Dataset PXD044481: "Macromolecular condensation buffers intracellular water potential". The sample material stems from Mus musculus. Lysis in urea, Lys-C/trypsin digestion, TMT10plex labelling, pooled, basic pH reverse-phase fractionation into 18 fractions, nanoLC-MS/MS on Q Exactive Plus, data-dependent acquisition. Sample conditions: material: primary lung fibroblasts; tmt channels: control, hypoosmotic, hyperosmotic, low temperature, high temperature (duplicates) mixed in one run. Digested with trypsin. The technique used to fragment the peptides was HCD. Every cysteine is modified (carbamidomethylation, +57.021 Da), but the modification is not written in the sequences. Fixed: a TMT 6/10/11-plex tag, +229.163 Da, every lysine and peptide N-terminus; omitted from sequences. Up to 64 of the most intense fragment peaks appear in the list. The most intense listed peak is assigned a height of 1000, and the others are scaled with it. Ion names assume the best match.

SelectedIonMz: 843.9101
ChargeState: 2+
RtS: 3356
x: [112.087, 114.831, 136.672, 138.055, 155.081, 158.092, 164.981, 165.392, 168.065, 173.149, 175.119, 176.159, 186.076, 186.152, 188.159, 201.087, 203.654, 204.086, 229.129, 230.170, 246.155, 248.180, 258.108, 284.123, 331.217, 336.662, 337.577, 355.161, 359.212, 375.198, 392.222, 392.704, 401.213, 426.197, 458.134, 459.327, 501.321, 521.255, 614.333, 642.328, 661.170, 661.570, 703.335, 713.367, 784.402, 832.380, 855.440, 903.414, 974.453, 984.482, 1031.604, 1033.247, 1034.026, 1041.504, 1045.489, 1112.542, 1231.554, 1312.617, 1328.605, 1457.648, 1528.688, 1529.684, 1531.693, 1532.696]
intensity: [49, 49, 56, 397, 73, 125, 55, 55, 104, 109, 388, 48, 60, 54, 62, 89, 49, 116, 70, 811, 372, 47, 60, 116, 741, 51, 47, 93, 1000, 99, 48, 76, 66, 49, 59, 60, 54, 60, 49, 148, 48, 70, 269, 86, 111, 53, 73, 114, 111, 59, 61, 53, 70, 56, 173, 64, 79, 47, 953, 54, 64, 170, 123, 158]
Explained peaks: Imm-R-NH3 at 112.087 | internal-PG at 155.081 | y1-NH3 at 158.092 | y1 at 175.119 | internal-EA at 201.087 | y2-NH3 at 229.129 | tag ion at 230.170 | y2 at 246.155 | internal-GEA at 258.108 | internal-PGE at 284.123 | a1 at 331.217 | internal-PGEA at 355.161 | b1 at 359.212 | y3 at 375.198 | internal-PGEAA at 426.197 | a4 at 614.333 | b4 at 642.328 | y7 at 703.335 | b5 at 713.367 | b6 at 784.402 | y8 at 832.380 | b7 at 855.440 | y9 at 903.414 | y10 at 974.453 | b8 at 984.482 | b9 at 1041.504 | y11 at 1045.489 | b10 at 1112.542 | y13 at 1231.554 | b12 at 1312.617 | y14 at 1328.605
Sequence: EPGEAAAEGAAEEAR
Estimated probability: 0.99
Lower-ranked matches: nothing close
Modifications: only the fixed ones | Chemical formula: C66[13C]4H112N19[15N]O28 | Theoretical neutral mass: 1685.8059 Da | Share of listed intensity explained: 71% | Bond coverage: 12 of 14 | Taxon: Mus musculus | Residues the ladder does not order: G3-E4, A11-E12